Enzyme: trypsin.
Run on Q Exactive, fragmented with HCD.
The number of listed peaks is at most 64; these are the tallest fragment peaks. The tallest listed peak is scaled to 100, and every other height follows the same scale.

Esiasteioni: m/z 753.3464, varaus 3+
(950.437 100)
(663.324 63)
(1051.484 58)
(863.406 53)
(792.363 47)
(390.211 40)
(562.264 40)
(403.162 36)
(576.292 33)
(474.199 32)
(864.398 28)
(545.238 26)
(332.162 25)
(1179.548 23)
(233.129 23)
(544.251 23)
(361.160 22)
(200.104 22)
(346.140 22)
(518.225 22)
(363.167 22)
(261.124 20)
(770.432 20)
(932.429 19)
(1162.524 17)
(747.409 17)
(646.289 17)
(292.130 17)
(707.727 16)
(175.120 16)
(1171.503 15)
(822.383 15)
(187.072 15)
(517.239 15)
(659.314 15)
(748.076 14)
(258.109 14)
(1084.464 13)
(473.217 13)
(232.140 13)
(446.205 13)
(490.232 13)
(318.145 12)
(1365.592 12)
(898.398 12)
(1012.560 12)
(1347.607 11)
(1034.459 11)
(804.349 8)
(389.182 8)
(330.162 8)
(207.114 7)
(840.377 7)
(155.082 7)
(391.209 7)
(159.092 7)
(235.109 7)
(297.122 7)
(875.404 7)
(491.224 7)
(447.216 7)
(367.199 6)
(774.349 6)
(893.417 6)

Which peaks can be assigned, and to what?
y1+ (175.120), y2+ (232.140), y4+ (390.211), y5+ (576.292), y6+ (663.324), y6++ (332.162), y7+ (792.363), y8+ (863.406), y10+ (1051.484), y11+ (1179.548), y13+ (1365.592), b2+ (200.104), b3+ (363.167), b5+ (491.224), b6+ (562.264), b7+ (659.314), b8+ (822.383), b9+ (893.417), b10+ (950.437), y6-NH3+ (646.289), y7-H2O+ (774.349), y10-NH3+ (1034.459), y10-H2O++ (517.239), y11-NH3+ (1162.524), y13-H2O+ (1347.607), y16-NH3++ (840.377), b3-NH3+ (346.140), b4-NH3+ (403.162), b5-H2O+ (473.217), b5-NH3+ (474.199), b6-H2O+ (544.251), b6-NH3+ (545.238), b9-H2O+ (875.404), b10-H2O+ (932.429), int GE (187.072), int AY-CO (207.114), int PY-CO (233.129), int AY (235.109), int EQ (258.109), int PY (261.124), int AYG (292.130), int PYAG (389.182), int PYAGE (518.225), imm(W) (159.092)

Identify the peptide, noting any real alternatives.
QAYGAAPYAGEQTSAESWGTGR
Est. probability: 99%

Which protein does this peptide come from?
Large ribosomal subunit protein uL4 (rpl4, Q54Z69), residues 48 to 69.

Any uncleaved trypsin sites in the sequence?
No.